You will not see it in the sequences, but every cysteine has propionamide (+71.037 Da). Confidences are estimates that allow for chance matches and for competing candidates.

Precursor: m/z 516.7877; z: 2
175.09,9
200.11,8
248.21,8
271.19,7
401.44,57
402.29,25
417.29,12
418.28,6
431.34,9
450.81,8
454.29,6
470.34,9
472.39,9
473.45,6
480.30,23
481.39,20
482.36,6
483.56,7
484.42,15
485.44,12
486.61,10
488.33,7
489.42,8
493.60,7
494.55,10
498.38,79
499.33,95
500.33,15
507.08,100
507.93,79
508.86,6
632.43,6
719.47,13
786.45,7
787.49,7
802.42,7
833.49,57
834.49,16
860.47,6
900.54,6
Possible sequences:
- AKNSTIEAAK: 99%
Chemical formula: C43H77N13O16
Calculated monoisotopic mass: 1031.5611 Da
Error: -0.3 ppm
Bond coverage: 3 of 9
From protein: Aldehyde-alcohol dehydrogenase (adhE1, Q184F6)
Position in protein: 147-156
Observed mass: 1031.561 Da
Fragment annotation:
- b4, 401.44
- y8, 833.49
- y8 isotope, 834.49
- b5-H2O, 484.42
- y7, 719.47
- y8 2+, 417.29
- y9-H2O 2+, 472.39
- y3-H2O, 271.19
- y6, 632.43

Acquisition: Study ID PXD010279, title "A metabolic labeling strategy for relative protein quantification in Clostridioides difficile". Sampled organism(s): Clostridioides difficile 630. Sample details: strain: 630Δerm; material: cells; extract: cytosolic protein fraction; medium: brain heart infusion (BHI) complex medium; time: late exponential phase; internal standard: 15N-labelled cells grown on 15N-CDCM. The sample was digested using trypsin. Precursors were fragmented using CID; instrument: LTQ Orbitrap Velos. Expect fragment mass errors of up to 0.5 m/z.